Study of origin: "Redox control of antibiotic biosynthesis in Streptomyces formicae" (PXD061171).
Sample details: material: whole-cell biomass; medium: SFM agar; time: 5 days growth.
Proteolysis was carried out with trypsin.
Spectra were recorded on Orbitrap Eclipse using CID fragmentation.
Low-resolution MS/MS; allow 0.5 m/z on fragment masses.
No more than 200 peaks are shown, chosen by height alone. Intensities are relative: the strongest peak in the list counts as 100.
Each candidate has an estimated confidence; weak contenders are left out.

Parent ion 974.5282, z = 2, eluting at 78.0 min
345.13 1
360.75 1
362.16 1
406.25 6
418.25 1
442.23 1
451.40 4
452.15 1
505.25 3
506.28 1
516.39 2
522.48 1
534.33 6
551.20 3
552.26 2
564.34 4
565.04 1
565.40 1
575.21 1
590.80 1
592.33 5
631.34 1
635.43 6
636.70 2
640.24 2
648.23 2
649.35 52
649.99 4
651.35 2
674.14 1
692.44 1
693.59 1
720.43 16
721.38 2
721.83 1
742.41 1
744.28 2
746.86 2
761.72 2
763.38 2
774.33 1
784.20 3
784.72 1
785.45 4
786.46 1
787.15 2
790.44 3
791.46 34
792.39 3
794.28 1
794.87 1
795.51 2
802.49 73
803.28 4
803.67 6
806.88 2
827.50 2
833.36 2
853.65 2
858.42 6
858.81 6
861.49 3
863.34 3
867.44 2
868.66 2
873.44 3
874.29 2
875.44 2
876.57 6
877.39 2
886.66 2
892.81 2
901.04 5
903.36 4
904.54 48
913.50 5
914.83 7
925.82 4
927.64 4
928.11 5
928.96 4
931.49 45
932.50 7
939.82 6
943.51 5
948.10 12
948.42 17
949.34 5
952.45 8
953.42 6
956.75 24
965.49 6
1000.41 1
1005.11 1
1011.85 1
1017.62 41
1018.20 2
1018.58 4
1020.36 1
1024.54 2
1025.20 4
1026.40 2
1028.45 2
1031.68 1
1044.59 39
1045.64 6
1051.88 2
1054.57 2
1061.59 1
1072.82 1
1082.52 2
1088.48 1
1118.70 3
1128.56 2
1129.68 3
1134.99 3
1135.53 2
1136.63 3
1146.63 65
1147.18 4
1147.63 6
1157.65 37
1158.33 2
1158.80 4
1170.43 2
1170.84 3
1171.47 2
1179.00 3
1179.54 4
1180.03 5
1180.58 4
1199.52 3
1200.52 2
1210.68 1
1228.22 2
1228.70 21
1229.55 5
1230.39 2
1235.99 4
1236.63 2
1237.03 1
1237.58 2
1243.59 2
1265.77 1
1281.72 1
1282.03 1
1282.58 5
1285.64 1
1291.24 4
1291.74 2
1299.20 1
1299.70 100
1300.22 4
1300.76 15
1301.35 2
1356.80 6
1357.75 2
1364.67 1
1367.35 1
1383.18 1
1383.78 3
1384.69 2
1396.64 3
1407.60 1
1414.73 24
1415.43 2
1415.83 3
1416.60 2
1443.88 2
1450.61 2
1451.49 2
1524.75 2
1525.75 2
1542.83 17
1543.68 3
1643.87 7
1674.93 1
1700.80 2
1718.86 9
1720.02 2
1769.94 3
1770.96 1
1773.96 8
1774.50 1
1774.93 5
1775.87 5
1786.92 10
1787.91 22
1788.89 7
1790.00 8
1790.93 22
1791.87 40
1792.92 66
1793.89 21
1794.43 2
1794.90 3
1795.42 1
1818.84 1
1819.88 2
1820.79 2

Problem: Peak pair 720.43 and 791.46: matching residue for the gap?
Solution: A difference of 71.03 is observed; it matches alanine (A), residue mass 71.04.

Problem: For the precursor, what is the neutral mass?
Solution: The m/z less the proton mass (1.00728), all multiplied by 2, is 1947.042 Da.

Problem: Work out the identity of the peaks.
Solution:
505.25 → y(4)
592.33 → y(5)
802.49 → y(7)
931.49 → y(8)
1044.59 → y(9)
1157.65 → y(10)
1228.70 → y(11)
1299.70 → y(12)
1414.73 → y(13)
1542.83 → y(14)
406.25 → b(1)
534.33 → b(2)
649.35 → b(3)
720.43 → b(4)
791.46 → b(5)
904.54 → b(6)
1017.62 → b(7)
1146.63 → b(8)
1356.80 → b(10)
1443.88 → b(11)
1773.96 → b(14)
785.45 → y(7)-NH3
913.50 → y(8)-H2O
1524.75 → y(14)-H2O
1525.75 → y(14)-NH3
1129.68 → b(8)-NH3
876.57 → a(6)
1118.70 → a(8)
721.38 → b(4) isotope
786.46 → y(7)-NH3 isotope
792.39 → b(5) isotope
932.50 → y(8) isotope
1045.64 → y(9) isotope
1229.55 → y(11) isotope
1357.75 → b(10) isotope
1543.68 → y(14) isotope

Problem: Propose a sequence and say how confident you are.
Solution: [TMTpro]-TQDAALIEPLSC[Carbamidomethyl]AVR
Reliability: 99%
Other contenders: none in contention

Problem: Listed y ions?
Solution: y4, y5, y7, y8, y9, y10, y11, y12, y13 and y14.

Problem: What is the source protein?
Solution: 2-deoxy-scyllo-inosamine dehydrogenase (KY5_1812, A0A291Q4W5), residues 136 to 150.